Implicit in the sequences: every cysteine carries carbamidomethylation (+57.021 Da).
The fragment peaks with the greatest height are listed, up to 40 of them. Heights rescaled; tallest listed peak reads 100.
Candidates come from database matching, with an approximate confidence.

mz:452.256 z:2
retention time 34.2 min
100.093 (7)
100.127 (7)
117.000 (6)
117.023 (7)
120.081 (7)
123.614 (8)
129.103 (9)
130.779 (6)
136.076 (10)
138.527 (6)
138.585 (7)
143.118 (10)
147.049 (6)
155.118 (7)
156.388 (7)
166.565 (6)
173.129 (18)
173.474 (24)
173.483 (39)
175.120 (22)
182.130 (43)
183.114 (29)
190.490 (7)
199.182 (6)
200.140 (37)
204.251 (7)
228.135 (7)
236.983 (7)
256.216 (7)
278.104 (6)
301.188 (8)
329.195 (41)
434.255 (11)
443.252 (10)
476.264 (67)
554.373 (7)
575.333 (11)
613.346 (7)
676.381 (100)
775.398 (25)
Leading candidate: QVTVFPGR (confidence 0.99)
Modifications: none
Elemental formula: C41H66N12O11
Calculated monoisotopic mass: 902.4974 Da
Explained intensity: 47%
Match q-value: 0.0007
From protein: Ion-translocating oxidoreductase complex subunit G (rnfG, Q727R1)
Position in protein: 71-78
Measured neutral mass: 902.497 Da
What each peak is: 175.120 = y1 | 329.195 = y3 | 476.264 = y4 | 575.333 = y5 | 676.381 = y6 | 228.135 = b2 | 200.140 = a2 | 301.188 = a3 | 443.252 = prec-H2O++ | 120.081 = immonium F

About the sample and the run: This sample is of Nitratidesulfovibrio vulgaris str. Hildenborough origin. The peptides result from digestion with trypsin. Mass spectrometer Orbitrap Fusion, fragmentation HCD.